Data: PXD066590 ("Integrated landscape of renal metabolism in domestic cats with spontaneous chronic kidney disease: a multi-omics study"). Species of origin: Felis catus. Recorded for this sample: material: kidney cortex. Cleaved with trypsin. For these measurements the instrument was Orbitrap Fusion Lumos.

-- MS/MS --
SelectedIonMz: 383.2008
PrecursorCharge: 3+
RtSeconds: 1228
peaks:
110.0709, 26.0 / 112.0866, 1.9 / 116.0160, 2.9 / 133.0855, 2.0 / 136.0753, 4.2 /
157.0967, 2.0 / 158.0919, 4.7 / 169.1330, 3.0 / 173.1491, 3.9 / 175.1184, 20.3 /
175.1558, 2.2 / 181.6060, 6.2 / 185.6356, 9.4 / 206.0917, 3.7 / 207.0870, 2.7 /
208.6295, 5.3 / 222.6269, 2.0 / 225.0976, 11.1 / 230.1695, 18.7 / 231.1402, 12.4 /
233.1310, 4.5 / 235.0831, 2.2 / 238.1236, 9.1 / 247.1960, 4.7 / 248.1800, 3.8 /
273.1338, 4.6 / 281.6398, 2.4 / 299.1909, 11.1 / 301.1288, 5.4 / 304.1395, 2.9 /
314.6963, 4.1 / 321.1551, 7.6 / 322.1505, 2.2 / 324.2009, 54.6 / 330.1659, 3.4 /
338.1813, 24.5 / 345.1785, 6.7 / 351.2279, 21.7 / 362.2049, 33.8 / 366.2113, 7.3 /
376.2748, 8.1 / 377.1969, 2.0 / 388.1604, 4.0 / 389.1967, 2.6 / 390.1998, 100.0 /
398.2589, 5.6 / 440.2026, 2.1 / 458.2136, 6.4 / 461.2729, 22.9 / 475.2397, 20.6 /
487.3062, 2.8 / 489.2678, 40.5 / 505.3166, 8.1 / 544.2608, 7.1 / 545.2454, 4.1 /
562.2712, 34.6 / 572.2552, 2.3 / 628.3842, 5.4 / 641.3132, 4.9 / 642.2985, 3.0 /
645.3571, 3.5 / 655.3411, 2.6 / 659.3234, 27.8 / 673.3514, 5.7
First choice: [TMT6plex]-C[Carbamidomethyl]VPSHYR (very high, 99%)
Mods: a TMT 6/10/11-plex tag on the N-terminus and carbamidomethylation on C1; Formula: C47[13C]4H79N14[15N]O13S; Mass error: -0.1 ppm; Cleavages seen: 6 of 6; Protein: EGF-like domain-containing protein (LRP2, A0ABI8A380); Position in protein: 1036-1042; Measured neutral mass: 1146.581 Da; Order not fixed by the main ion series: none
Assigned peaks:
175.1184 → y1 +R
338.1813 → y2 +Y
475.2397 → y3 +H
238.1236 → y3++
562.2712 → y4 +S
281.6398 → y4++
659.3234 → y5 +P
330.1659 → y5++
390.1998 → b1 +[TMT6plex]-C[Carbamidomethyl]
489.2678 → b2 +V
673.3514 → b4 +PS
158.0919 → y1-NH3
321.1551 → y2-NH3
458.2136 → y3-NH3
544.2608 → y4-H2O
545.2454 → y4-NH3
641.3132 → y5-H2O
642.2985 → y5-NH3
655.3411 → b4-H2O
362.2049 → a1
461.2729 → a2
645.3571 → a4
377.1969 → parent-H2O+++
207.0870 → internal SH-H2O
225.0976 → internal SH
273.1338 → internal HY-CO
301.1288 → internal HY
304.1395 → internal PSH-H2O
322.1505 → internal PSH
388.1604 → internal SHY
110.0709 → imm. H
112.0866 → imm. R-NH3
136.0753 → imm. Y
230.1695 → intact tag